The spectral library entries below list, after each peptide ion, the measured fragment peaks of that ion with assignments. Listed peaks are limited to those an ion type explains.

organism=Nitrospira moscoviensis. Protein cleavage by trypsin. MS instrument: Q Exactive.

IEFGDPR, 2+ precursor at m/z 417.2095
70.065:39 "imm(P)"
84.045:16 "imm(E-H2O)"
86.097:778 "imm(L/I)"
102.055:47 "imm(E)"
112.087:11 "imm(R-NH3)"
120.080:89 "imm(F)"
158.091:13 "y1-NH3"
175.118:135 "y1"
205.096:11 "internal-FG"
215.138:276 "a2"
243.132:122 "b2"
254.159:24 "y2-H2O"
255.143:55 "y2-NH3"
272.170:1000 "y2"
320.122:31 "internal-FGD"
444.217:11 "y4"
591.285:40 "y5"
720.328:17 "y6"
Probability: 0.99

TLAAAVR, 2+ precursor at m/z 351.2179
72.081:376 "imm(V)"
74.060:147 "a1"
86.097:571 "imm(L/I)"
112.086:43 "imm(R-NH3)"
115.086:38 "internal-AA-CO"
143.081:36 "internal-AA"
143.117:110 "internal-AV-CO"
158.092:54 "y1-NH3"
171.112:53 "internal-AV"
175.118:302 "y1"
187.143:1000 "a2"
214.118:69 "internal-AAA"
215.138:147 "b2"
257.160:47 "y2-NH3"
345.223:63 "y3"
416.258:109 "y4"
487.297:495 "y5"
Probability: 0.98